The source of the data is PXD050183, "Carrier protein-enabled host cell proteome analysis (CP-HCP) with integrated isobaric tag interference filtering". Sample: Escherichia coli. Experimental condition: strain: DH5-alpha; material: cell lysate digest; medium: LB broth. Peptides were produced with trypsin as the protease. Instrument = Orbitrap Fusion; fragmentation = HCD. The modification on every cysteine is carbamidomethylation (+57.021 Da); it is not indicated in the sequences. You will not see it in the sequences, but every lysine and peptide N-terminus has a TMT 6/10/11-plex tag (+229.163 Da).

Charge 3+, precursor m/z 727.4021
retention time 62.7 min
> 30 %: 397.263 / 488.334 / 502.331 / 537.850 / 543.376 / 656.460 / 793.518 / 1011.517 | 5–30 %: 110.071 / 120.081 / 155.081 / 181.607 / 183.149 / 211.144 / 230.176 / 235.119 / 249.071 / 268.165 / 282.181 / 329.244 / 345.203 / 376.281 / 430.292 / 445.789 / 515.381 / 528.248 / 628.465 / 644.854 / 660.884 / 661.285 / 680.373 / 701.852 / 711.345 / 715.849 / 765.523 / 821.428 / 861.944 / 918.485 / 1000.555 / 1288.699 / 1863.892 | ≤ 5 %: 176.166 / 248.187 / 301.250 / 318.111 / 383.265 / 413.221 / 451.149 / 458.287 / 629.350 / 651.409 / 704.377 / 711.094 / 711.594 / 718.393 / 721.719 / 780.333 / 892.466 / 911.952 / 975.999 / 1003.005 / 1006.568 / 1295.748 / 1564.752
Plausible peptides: no peptide assigned